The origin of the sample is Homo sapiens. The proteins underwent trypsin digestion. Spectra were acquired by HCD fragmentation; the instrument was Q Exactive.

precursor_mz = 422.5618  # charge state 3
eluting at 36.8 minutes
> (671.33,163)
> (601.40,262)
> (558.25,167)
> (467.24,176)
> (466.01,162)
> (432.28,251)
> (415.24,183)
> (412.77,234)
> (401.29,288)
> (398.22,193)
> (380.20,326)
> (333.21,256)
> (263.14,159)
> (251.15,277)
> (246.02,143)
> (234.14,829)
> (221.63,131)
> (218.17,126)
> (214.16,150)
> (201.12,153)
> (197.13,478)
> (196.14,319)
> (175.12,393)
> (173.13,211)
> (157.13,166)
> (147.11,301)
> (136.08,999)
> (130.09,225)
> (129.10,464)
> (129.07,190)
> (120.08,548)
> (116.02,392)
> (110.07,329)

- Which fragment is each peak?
  y1 (147.11), y2 (234.14), y3 (333.21), y4 (432.28), b2 (251.15), b3 (398.22), b4 (558.25), b5 (671.33), b7(2+) (467.24), y1-H2O (129.10), y1-NH3 (130.09), b3-H2O (380.20), int(YV) (263.14), immonium H (110.07), immonium F (120.08), immonium Y (136.08)

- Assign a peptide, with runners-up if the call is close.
  HLFC(cam)LYVVSK, almost certain, 99%

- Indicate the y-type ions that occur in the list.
  y1, y2, y3 and y4.

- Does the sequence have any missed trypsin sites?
  Zero.

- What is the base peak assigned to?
  The peak at m/z 136.08 is assigned to immonium Y, which represents the immonium ion of tyrosine.